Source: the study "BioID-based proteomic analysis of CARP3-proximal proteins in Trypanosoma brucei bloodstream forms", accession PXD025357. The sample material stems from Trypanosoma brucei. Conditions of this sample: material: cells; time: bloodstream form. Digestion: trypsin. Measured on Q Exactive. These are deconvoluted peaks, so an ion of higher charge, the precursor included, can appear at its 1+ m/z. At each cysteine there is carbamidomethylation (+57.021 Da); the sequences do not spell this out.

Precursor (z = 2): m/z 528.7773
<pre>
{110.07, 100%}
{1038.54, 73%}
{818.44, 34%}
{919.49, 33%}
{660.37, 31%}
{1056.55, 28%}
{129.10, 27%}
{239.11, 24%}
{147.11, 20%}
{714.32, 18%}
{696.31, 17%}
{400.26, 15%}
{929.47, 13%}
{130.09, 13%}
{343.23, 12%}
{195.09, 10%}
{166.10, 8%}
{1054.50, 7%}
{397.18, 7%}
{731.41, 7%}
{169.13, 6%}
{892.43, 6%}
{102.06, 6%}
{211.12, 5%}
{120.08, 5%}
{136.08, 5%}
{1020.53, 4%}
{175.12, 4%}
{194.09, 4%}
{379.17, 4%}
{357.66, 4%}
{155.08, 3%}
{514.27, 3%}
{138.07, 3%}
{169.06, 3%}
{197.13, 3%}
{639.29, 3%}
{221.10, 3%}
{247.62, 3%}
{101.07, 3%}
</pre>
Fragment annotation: {"147.11": "y1", "343.23": "y3", "400.26": "y4", "660.37": "y6", "731.41": "y7", "818.44": "y8", "919.49": "y9", "239.11": "b2", "397.18": "b4", "247.62": "b5²⁺", "714.32": "b7", "357.66": "b7²⁺", "129.10": "y1-H2O", "130.09": "y1-NH3", "221.10": "b2-H2O", "379.17": "b4-H2O", "639.29": "b6-H2O", "696.31": "b7-H2O", "892.43": "b9-H2O", "211.12": "a2", "1056.55": "prec", "155.08": "internal GP", "169.13": "internal PV-CO", "197.13": "internal PV", "514.27": "internal PYGPV", "110.07": "H immonium", "136.08": "Y immonium"}
Proposed peptide: HTSAPYGPVK [99%]
Modifications: none
Backbone bonds with an ion: 8 of 9
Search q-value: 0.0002
Protein: Amastin (Tb11.02.5540, Q384Q1)